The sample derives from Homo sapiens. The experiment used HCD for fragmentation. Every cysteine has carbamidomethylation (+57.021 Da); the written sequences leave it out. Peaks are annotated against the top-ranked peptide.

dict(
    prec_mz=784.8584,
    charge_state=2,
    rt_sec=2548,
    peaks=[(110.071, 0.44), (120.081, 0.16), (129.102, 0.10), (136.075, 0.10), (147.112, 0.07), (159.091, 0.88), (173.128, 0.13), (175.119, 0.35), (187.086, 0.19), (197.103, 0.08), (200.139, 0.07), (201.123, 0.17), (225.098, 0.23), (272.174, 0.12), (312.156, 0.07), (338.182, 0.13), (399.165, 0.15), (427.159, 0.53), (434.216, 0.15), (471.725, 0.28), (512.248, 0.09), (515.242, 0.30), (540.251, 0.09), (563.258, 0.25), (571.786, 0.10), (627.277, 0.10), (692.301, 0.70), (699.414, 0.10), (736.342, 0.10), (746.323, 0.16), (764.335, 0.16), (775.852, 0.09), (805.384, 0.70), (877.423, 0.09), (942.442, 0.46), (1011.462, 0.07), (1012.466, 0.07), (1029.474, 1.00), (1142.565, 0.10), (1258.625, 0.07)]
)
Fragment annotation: y1 +R (175.12), y3 +CV (434.22), y4 +E (563.26), y5 +E (692.30), y6 +I (805.38), y7 +H (942.44), y7(2+) (471.73), y8 +S (1029.47), y8(2+) (515.24), y9 +I (1142.57), y9(2+) (571.79), b3 +[-17.0265]-QEW (427.16), b4 +I (540.25), b5 +S (627.28), b6 +H (764.34), b7 +I (877.42), y8-H2O (1011.46), b6-H2O (746.32), a3 (399.17), a4 (512.25), a6 (736.34), precursor-H2O(2+) (775.85), internal IS-CO (173.13), internal SH-CO (197.10), internal IS (201.12), internal SH (225.10), internal ISH (338.18), immonium H (110.07), immonium W (159.09), y8-H2O 13C (1012.47)
Candidates, best first:
- [-17.0265]-QEWISHIEECVR (very high, 99%)
Theoretical neutral mass: 1567.7089 Da | Matched intensity: 89% | Bonds covered: 8 of 11 | Protein: Pleckstrin homology domain-containing family F member 1 (PLEKHF1, Q96S99) | Position in protein: 120-131 | Species: Homo sapiens | Observed mass: 1567.702 Da | Residues whose order the peaks leave open: Q1-W3, C10-V11